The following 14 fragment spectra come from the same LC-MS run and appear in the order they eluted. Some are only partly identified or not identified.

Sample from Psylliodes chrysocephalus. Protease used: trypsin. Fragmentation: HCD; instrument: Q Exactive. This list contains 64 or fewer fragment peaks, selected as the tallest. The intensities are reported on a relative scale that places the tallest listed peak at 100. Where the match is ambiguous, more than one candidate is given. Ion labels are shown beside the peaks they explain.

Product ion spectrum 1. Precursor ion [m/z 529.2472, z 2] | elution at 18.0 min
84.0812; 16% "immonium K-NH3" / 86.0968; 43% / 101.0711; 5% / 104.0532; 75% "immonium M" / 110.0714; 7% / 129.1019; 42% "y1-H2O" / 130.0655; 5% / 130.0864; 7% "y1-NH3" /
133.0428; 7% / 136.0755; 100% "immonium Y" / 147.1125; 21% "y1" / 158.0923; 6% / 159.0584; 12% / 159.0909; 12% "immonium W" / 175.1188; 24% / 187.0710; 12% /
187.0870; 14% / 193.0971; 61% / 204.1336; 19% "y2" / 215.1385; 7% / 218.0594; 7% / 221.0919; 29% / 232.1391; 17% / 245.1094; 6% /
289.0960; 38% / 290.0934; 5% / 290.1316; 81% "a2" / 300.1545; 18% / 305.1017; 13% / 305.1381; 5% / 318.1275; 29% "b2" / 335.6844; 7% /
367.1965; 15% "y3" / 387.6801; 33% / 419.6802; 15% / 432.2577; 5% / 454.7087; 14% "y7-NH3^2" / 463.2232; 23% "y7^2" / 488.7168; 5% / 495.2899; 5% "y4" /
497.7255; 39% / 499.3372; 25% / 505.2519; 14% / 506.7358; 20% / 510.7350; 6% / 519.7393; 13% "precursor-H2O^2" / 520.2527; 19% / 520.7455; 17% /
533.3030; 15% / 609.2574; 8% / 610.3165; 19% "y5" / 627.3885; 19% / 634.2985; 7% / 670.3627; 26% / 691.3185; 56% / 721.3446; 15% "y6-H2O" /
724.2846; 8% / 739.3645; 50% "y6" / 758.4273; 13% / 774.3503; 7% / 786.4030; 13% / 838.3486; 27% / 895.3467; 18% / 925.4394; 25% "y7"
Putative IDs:
* MWEDKYGK with an M+1 precursor (99%)
Elemental formula: C48H69N11O14S
From protein: NADH dehydrogenase [ubiquinone] 1 beta subcomplex subunit 9 (PSYICH_LOCUS13901, A0A9P0DBY4)
Species: Psylliodes chrysocephalus

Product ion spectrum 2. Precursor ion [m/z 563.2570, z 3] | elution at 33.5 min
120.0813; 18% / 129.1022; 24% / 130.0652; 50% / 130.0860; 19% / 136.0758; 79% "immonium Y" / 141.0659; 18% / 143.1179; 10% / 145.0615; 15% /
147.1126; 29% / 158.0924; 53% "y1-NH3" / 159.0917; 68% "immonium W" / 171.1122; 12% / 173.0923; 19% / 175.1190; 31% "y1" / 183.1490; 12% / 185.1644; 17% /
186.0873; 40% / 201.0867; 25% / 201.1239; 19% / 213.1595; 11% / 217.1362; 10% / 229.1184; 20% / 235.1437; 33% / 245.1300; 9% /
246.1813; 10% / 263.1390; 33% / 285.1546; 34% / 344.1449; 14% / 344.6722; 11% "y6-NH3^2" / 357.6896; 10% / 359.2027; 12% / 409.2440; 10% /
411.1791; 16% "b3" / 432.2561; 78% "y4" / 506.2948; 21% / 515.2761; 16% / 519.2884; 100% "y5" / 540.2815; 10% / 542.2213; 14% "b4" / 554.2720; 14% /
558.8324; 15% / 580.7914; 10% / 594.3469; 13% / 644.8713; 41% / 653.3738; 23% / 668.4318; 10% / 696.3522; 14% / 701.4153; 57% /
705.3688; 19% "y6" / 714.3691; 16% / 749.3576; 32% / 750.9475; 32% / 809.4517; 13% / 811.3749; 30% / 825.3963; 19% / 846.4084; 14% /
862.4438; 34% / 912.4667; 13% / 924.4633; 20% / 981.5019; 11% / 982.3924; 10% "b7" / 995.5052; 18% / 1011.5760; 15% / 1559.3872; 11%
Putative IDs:
* LC(+57.02)HMYYNWSGTVR with an M+1 precursor (99%)
Elemental formula: C75H107N21O20S2
From protein: Piwi (PSYICH_LOCUS14431, A0A9P0D8T4)
Species: Psylliodes chrysocephalus

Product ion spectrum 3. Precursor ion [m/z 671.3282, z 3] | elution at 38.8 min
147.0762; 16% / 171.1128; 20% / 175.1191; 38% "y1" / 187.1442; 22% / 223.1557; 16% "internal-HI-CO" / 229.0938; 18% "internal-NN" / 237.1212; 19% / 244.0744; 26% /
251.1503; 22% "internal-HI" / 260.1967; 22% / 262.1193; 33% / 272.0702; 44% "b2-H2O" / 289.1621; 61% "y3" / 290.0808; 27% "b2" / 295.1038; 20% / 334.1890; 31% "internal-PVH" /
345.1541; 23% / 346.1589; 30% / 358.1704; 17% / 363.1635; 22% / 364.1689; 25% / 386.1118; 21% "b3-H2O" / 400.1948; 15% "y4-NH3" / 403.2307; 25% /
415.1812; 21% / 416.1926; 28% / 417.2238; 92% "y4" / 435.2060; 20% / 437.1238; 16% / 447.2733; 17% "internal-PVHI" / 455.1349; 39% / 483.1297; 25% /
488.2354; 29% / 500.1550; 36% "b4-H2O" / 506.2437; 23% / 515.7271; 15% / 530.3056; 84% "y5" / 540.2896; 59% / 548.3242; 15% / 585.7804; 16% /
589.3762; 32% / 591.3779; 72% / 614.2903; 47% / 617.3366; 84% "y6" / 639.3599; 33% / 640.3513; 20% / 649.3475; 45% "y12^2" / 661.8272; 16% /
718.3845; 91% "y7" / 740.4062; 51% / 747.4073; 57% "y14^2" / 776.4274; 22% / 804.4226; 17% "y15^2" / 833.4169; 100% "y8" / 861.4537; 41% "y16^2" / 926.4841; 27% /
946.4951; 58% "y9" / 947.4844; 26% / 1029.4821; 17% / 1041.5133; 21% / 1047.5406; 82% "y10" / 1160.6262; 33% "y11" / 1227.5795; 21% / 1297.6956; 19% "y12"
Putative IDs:
* EC(+57.02)NNPVHITLDTSLQGGR with an M+1 precursor (99%)
Elemental formula: C82H135N27O30S
From protein: Eukaryotic translation initiation factor 3 subunit F (PSYICH_LOCUS5008, A0A9P0GBX3)
Species: Psylliodes chrysocephalus

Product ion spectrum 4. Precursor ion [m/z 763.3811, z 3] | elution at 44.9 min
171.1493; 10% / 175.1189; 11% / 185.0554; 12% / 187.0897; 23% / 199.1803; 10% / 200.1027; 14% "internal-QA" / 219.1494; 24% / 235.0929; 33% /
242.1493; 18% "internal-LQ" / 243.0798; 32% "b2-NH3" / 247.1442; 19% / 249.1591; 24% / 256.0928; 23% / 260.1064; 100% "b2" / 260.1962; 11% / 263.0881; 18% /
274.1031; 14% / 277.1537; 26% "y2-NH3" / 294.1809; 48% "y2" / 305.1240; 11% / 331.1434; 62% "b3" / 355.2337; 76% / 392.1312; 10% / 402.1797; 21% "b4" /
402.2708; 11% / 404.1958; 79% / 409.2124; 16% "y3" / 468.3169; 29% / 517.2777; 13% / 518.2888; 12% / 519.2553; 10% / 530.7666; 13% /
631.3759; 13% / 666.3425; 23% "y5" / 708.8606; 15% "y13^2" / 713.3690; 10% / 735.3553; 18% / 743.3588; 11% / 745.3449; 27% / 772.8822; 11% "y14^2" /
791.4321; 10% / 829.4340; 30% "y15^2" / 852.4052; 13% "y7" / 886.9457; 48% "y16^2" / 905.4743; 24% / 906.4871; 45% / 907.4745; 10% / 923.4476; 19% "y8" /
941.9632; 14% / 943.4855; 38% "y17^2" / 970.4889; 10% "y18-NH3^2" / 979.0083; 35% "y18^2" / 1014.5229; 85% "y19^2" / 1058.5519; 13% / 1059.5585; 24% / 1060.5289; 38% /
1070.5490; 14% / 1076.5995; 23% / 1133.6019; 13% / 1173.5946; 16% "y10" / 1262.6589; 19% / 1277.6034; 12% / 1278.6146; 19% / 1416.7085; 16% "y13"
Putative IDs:
* MQAALDLQSGVLHAADEKDFK with an M+1 precursor (90%)
Elemental formula: C99H159N27O33S
From protein: PCI domain-containing protein (PSYICH_LOCUS15263, A0A9P0DBS7)
Species: Psylliodes chrysocephalus

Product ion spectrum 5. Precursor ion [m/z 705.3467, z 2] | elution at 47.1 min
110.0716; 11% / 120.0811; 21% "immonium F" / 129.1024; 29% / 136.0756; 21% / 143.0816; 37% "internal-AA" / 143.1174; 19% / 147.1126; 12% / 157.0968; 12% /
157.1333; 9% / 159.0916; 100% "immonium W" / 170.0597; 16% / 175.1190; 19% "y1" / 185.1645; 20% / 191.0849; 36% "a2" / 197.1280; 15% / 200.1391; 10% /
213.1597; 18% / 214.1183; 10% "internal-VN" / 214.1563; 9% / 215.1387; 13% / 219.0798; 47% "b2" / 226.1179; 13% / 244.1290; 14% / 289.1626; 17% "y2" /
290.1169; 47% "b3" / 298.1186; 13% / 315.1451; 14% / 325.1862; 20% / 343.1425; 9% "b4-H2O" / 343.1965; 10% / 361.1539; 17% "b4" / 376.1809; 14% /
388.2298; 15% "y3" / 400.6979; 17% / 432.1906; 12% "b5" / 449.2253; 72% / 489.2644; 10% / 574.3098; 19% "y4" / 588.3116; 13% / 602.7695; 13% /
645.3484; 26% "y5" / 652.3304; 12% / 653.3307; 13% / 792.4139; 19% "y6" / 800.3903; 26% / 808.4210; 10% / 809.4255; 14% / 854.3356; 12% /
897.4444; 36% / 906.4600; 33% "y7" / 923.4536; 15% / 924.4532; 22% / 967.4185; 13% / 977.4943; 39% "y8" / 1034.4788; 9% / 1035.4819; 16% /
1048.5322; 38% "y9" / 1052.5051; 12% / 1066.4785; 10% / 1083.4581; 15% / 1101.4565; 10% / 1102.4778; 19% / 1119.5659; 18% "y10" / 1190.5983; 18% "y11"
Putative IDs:
* SMAAAANFAWVNR with an M+1 precursor (99%)
Elemental formula: C62H93N19O17S
From protein: RNA-splicing ligase RtcB homolog (PSYICH_LOCUS1867, A0A9P0CDR0)
Species: Psylliodes chrysocephalus

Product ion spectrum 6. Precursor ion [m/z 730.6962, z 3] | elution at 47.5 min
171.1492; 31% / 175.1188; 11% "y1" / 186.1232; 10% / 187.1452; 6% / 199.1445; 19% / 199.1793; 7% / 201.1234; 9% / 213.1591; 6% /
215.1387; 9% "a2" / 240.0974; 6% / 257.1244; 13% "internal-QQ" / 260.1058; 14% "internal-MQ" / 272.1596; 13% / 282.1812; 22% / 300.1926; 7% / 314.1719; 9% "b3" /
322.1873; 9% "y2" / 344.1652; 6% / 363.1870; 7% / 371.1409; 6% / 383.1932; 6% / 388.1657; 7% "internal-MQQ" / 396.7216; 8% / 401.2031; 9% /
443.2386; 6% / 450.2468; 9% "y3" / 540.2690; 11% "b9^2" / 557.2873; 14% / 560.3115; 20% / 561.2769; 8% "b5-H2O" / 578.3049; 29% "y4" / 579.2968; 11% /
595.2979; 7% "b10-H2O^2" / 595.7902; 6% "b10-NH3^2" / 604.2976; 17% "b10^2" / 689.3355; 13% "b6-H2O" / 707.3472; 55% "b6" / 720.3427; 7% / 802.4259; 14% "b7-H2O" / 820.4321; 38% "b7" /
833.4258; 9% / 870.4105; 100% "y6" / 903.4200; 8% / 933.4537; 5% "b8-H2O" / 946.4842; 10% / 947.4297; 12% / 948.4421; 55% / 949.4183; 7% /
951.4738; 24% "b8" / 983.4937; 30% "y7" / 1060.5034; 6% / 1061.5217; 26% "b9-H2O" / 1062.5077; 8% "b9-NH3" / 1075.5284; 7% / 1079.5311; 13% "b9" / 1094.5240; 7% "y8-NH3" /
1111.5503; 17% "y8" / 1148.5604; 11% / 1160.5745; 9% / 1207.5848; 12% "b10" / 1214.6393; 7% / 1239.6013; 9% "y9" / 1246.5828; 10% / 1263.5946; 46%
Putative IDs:
* ELAHQQIMQQIYEQQFR (75%)

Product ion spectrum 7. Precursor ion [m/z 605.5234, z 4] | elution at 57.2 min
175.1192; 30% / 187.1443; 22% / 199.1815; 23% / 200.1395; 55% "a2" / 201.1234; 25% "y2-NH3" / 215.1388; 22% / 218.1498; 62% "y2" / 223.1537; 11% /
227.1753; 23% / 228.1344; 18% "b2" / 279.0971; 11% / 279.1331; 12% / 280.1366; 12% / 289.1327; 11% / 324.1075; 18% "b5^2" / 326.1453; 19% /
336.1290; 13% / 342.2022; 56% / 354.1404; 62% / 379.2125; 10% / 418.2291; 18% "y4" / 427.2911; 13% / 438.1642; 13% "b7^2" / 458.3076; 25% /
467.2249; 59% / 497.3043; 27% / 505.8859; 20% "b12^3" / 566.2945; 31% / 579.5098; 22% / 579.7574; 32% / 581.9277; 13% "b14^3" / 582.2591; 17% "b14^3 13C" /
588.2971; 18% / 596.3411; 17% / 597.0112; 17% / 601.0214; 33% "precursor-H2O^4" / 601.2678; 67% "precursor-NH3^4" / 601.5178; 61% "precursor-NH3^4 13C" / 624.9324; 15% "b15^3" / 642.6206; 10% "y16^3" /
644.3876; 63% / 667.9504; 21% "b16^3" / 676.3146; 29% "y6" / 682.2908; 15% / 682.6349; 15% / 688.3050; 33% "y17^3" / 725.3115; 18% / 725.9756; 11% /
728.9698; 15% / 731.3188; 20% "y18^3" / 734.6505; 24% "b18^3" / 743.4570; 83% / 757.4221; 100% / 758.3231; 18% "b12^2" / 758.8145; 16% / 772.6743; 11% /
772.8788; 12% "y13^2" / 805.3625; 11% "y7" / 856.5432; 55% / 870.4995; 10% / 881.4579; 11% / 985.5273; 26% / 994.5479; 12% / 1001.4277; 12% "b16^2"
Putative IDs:
* NLEHDLDNIREQVEEEAEAK with a calcium ion in place of two protons (+37.947 Da); the site is not settled (90%)
From protein: Myosin heavy chain, muscle (PSYICH_LOCUS1747, A0A9P0CBR1)
Species: Psylliodes chrysocephalus

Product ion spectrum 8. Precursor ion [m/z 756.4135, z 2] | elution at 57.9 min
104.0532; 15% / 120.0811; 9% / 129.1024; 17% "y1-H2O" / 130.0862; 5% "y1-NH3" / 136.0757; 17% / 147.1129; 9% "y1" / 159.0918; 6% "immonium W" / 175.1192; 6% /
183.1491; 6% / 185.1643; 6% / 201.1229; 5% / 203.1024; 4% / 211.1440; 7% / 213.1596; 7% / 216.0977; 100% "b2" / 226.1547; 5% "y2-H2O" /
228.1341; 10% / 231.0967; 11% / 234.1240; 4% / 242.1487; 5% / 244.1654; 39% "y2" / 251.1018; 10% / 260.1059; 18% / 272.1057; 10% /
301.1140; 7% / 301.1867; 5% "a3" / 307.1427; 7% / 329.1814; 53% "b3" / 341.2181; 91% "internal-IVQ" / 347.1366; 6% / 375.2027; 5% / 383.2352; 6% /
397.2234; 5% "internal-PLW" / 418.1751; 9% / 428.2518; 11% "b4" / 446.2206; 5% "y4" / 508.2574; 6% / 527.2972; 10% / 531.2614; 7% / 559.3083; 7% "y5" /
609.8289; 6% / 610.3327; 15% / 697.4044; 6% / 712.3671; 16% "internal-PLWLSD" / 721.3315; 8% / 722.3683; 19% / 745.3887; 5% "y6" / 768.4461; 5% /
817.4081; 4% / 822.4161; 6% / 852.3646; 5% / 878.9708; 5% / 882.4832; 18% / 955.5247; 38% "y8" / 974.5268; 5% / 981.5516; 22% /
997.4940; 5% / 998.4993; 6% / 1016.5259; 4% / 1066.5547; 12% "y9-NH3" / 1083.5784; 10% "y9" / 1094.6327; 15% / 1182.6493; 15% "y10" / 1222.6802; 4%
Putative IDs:
* TNIVQPLWLSDPK with an M+1 precursor (90%)
Elemental formula: C70H111N17O20
From protein: Heat shock protein 75 kDa, mitochondrial (PSYICH_LOCUS14607, A0A9P0D3U9)
Species: Psylliodes chrysocephalus

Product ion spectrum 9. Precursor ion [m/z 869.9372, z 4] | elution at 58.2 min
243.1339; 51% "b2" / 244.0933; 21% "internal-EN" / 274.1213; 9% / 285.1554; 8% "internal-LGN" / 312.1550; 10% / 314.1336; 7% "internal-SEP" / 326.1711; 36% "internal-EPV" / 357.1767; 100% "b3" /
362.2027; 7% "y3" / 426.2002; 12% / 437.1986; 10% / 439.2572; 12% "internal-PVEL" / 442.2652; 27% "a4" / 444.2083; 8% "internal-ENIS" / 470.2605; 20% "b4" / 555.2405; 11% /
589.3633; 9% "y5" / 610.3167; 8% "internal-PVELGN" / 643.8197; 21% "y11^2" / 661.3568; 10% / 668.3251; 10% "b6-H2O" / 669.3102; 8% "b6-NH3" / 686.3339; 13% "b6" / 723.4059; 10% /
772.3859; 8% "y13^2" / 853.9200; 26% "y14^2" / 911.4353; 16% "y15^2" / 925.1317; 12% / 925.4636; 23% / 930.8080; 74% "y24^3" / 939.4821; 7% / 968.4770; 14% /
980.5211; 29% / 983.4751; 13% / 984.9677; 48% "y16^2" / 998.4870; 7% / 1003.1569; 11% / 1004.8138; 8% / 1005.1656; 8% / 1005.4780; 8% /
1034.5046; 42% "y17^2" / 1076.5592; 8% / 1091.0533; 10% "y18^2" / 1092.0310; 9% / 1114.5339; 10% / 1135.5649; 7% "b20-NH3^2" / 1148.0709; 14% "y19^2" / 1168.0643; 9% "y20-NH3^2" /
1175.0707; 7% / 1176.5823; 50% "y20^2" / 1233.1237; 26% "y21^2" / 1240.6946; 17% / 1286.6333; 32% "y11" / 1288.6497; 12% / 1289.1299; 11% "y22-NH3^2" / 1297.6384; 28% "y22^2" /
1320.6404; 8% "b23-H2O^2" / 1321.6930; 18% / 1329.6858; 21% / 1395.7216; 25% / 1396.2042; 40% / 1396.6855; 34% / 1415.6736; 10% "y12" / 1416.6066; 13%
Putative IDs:
* IENISEPVELGNLVFDYKEPNEQNDKVQSK with an M+1 precursor (99%)
Elemental formula: C152H239N39O54
From protein: Vitellogenin (PSYICH_LOCUS4159, A0A9P0GA57)
Species: Psylliodes chrysocephalus

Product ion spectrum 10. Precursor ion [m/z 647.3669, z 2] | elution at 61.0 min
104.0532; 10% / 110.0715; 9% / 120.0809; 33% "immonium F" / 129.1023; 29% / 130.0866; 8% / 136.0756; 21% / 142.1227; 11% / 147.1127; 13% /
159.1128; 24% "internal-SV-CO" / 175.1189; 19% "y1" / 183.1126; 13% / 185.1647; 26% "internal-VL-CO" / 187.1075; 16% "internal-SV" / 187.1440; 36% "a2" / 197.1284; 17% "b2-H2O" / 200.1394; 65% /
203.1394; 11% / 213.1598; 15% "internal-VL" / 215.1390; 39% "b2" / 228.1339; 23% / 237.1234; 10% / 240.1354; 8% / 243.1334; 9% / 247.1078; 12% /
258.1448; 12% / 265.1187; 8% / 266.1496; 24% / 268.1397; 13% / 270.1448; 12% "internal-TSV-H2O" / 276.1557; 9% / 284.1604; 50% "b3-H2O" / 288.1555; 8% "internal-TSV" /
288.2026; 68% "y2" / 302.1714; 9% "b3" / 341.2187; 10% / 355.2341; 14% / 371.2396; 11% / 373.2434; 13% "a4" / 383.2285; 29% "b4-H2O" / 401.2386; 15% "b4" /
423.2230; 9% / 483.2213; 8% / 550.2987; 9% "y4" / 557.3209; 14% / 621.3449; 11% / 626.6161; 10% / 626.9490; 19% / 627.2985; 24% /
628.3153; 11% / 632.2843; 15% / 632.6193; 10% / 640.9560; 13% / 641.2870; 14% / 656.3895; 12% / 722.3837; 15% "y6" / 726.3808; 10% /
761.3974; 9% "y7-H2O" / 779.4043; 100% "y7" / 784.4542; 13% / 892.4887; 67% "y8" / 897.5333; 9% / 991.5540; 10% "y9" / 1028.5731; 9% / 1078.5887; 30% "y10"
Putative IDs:
* LTSVLGTAFDLR with an M+1 precursor (99%)
Elemental formula: C58H97N15O18
From protein: Aldose 1-epimerase (PSYICH_LOCUS1922, A0A9P0CJ94)
Species: Psylliodes chrysocephalus

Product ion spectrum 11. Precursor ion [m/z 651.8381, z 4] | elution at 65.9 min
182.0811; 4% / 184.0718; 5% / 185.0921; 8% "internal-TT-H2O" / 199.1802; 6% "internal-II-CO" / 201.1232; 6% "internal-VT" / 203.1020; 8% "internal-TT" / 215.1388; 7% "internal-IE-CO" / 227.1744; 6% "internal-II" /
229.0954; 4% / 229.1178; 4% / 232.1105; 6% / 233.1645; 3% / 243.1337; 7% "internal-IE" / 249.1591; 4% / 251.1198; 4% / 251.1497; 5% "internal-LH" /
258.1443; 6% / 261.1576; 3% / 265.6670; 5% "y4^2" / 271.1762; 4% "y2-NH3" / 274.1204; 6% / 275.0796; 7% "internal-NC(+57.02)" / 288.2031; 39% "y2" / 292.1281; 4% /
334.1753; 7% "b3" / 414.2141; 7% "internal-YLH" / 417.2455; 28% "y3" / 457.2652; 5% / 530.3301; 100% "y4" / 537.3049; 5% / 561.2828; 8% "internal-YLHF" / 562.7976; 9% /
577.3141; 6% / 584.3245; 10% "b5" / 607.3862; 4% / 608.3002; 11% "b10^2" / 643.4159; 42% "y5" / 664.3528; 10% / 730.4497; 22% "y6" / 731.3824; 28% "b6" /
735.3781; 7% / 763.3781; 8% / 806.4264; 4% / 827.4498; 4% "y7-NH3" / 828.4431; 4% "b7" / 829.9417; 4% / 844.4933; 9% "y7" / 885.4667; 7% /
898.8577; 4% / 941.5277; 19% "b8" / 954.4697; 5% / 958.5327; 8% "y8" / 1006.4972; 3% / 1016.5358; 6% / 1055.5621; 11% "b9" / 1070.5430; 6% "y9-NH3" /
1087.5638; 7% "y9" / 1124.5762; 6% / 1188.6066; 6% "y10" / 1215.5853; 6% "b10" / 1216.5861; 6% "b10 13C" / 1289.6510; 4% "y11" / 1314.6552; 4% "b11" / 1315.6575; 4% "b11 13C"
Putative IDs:
* AVYLHFPINC(+57.02)VTTENNSIIEIR with an M+1 precursor (99%)
Elemental formula: C116H183N31O35S
From protein: Large ribosomal subunit protein uL6 (PSYICH_LOCUS4786, A0A9P0CHS1)
Species: Psylliodes chrysocephalus

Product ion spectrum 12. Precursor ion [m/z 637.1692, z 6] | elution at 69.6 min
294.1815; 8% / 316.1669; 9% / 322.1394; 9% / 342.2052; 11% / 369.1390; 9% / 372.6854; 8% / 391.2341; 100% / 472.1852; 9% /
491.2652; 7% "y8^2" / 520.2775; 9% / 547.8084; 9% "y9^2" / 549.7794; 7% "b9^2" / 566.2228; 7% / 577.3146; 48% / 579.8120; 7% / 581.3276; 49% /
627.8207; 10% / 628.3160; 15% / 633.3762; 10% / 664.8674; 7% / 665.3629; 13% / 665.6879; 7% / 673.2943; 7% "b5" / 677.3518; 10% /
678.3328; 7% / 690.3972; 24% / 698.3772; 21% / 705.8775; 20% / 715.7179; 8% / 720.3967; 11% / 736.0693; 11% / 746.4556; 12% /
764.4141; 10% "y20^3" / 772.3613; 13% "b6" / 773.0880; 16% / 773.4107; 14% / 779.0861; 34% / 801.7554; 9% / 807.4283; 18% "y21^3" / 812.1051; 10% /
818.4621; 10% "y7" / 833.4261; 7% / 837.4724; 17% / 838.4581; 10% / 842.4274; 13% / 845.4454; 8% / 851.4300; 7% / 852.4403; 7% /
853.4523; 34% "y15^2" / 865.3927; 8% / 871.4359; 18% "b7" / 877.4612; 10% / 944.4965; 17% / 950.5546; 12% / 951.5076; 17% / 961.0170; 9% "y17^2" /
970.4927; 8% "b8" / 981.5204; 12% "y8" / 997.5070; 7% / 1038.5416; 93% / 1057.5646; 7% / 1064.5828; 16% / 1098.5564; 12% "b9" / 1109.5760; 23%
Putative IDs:
* WDKNEVVVQWIEEQLSKPANESIIYHNIHAVK with an M+1 precursor (90%)
Elemental formula: C174H266N46O51
From protein: Acetyl-CoA carboxylase (PSYICH_LOCUS350, A0A9P0CJ11)
Species: Psylliodes chrysocephalus

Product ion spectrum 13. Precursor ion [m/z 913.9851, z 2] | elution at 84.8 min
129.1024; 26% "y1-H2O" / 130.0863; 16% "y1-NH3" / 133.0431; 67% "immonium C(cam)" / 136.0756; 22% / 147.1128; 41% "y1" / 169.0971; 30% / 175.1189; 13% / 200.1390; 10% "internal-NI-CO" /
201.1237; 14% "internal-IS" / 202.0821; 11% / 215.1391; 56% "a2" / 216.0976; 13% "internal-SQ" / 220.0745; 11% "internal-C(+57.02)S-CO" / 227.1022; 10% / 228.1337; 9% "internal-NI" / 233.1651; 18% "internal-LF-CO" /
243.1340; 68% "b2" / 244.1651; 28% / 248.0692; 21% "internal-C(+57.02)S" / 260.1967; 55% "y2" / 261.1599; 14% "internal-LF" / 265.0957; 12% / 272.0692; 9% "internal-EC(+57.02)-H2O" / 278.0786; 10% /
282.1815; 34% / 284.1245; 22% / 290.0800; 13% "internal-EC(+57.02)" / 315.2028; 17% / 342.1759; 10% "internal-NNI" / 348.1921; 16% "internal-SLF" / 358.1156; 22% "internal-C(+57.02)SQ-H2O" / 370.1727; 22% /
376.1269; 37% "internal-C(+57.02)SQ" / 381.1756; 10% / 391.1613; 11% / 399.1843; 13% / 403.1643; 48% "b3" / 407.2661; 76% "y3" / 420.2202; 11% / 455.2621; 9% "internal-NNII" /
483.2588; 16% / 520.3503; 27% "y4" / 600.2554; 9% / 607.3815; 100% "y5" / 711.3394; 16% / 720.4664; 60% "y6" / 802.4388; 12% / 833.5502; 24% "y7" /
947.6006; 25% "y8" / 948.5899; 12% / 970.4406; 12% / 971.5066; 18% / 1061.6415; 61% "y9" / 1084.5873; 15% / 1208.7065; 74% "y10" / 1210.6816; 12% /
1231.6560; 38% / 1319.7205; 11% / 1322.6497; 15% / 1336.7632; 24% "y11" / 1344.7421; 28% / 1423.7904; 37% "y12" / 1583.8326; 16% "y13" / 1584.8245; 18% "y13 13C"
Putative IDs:
* LEC(+57.02)SQFNNIISLFLK with an M+1 precursor (99%)
Elemental formula: C83H132N20O24S
From protein: DNA damage-binding protein 1 (PSYICH_LOCUS14499, A0A9P0GG15)
Species: Psylliodes chrysocephalus

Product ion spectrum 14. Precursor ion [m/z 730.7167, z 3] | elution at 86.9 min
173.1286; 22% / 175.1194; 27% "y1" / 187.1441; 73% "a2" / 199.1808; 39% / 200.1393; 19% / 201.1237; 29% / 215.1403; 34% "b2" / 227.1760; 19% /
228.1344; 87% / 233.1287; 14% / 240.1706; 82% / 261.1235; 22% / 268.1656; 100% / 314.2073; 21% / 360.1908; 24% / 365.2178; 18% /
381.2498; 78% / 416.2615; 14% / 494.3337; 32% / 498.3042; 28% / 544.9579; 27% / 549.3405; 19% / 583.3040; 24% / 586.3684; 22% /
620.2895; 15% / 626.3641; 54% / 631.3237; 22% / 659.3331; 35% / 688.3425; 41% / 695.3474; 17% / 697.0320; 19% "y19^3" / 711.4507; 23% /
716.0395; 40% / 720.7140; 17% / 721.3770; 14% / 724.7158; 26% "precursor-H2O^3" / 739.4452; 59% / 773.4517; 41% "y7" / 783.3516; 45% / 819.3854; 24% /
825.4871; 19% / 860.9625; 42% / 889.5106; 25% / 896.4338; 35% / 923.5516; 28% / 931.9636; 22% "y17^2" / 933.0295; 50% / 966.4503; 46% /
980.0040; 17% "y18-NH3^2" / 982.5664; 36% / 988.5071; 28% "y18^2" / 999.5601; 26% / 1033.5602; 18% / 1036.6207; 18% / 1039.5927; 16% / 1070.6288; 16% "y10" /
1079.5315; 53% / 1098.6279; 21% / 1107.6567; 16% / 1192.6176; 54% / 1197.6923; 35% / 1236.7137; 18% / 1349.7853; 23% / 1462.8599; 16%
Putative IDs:
* TLLDDLLNPSPSLPLSSITR and a calcium ion in place of two protons (+37.947 Da), position not fixed by the fragments (40%)